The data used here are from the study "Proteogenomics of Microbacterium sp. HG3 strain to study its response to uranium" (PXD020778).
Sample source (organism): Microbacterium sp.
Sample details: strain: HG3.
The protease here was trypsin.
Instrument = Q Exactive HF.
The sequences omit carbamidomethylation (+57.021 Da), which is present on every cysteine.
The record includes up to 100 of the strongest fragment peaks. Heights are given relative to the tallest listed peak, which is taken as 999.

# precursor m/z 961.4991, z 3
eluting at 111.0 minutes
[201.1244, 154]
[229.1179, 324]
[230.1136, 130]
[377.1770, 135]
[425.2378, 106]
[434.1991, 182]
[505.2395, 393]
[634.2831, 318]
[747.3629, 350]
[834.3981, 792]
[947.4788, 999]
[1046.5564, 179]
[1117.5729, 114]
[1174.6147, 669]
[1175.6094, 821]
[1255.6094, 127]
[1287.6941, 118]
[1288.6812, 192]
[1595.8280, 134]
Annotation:
m/z 377.1770: y3 +SDR
m/z 434.1991: y4 +G
m/z 505.2395: y5 +A
m/z 634.2831: y6 +E
m/z 747.3629: y7 +I
m/z 834.3981: y8 +S
m/z 947.4788: y9 +L
m/z 1046.5564: y10 +V
m/z 1117.5729: y11 +A
m/z 1174.6147: y12 +G
m/z 1287.6941: y13 +L
m/z 229.1179: b2 +EV
m/z 1595.8280: b14
m/z 425.2378: b4-H2O
m/z 1288.6812: b25-NH3^2+
m/z 201.1244: a2
m/z 230.1136: int. TQ
m/z 1175.6094: y12 iso1
Match: EVLTQPVHEYTQGLLGAVLSIEAGSDR 0.90
PTMs: none; Calculated mass: 2881.4822 Da; Precursor error: -2.3 ppm; Share of listed intensity explained: 98%; Cleavages seen: 12 of 26; Precursor neutral mass: 2881.475 Da